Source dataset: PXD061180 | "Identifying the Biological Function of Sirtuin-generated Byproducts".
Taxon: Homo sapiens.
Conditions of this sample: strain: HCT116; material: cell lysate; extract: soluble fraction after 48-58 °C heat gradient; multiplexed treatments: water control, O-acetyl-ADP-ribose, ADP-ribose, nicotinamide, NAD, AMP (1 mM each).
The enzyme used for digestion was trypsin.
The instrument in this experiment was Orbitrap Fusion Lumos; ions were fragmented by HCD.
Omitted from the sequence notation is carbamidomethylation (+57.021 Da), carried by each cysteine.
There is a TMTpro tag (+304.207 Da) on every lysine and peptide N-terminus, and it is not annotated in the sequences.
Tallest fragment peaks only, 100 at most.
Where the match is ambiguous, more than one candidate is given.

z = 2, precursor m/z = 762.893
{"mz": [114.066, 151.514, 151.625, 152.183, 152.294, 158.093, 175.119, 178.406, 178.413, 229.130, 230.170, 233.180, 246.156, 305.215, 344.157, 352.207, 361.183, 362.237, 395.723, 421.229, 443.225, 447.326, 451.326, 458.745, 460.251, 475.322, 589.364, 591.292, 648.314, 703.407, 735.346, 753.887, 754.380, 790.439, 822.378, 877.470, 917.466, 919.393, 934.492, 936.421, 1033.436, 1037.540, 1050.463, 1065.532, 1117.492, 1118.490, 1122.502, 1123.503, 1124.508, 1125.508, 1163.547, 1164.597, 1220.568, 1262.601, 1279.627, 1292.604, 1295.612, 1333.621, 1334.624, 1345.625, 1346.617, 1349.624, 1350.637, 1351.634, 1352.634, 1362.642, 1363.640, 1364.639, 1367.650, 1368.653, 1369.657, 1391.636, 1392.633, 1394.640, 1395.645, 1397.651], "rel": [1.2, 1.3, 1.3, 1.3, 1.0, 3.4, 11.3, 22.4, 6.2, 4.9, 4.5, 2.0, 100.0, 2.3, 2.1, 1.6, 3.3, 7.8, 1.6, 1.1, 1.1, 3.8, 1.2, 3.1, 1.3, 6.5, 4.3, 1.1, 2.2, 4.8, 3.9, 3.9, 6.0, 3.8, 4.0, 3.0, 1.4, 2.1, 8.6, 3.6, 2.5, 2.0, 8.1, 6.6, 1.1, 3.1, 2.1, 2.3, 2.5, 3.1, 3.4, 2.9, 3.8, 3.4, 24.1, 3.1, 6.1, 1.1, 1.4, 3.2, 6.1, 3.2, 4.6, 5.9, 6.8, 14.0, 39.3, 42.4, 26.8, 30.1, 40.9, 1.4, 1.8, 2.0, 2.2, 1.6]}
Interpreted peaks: 158.09 (y1-NH3); 175.12 (y1); 229.13 (y2-NH3); 246.16 (y2); 305.22 (tag ion); 344.16 (y3-NH3); 361.18 (y3); 362.24 (b1); 443.23 (y4-NH3); 447.33 (a2); 460.25 (y4); 475.32 (b2); 589.36 (b3); 591.29 (y5); 648.31 (y6); 703.41 (b4); 735.35 (y7); 753.89 (precursor-H2O 2+); 754.38 (precursor-NH3 2+); 790.44 (b5); 822.38 (y8); 877.47 (b6); 917.47 (b7-NH3); 919.39 (y9-NH3); 934.49 (b7); 936.42 (y9); 1033.44 (y10-NH3); 1037.54 (a8); 1050.46 (y10); 1065.53 (b8); 1163.55 (y11); 1164.60 (b9); 1262.60 (b10-NH3); 1279.63 (b10)
Sequences that fit:
1. GINNSSGMVDAR (0.99)
Calculated monoisotopic mass: 1523.7687 Da
Share of listed intensity explained: 45%
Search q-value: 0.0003
Protein's organism: Homo sapiens
Order not shown by the fragments: none